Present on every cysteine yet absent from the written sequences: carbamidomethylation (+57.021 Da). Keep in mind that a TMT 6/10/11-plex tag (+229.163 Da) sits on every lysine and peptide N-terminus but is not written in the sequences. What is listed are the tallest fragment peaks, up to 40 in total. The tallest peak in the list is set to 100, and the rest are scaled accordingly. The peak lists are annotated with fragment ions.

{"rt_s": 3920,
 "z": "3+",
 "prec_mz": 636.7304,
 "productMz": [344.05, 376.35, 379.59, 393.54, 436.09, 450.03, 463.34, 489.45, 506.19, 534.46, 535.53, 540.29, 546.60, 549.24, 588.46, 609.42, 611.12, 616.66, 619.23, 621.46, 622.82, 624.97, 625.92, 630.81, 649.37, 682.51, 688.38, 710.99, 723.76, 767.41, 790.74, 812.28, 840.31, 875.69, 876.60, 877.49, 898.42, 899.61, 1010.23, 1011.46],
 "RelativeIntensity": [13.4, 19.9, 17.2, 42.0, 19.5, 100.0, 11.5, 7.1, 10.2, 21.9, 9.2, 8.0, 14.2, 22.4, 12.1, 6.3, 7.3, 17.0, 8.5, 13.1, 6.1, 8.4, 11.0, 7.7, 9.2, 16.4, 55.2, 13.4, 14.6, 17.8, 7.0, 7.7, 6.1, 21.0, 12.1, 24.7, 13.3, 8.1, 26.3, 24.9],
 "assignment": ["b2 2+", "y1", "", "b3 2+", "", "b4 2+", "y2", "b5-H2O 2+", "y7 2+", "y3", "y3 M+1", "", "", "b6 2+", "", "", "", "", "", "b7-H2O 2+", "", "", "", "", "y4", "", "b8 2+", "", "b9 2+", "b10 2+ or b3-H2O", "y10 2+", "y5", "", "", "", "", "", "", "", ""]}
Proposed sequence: VKVLPTYDASK, probability 0.99
Theoretical neutral mass: 1907.1700 Da
Cleavages seen: 9 of 10
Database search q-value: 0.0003
Protein match: Filamin-B (FLNB, O75369)
Residues: 1509-1519
Organism: Homo sapiens
Order taken from the database: P5-T6

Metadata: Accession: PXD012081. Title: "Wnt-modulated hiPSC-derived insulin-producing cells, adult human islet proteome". Biological source: Homo sapiens. Recorded for this sample: run type: fraction series; material: hiPSC-derived pancreatic endocrine cells and adult pancreatic islets (mixed in TMT pool); extract: basic pH reversed-phase peptide fraction. The digestion used trypsin. Setup: Orbitrap Fusion, CID. Expect fragment mass errors of up to 0.5 m/z.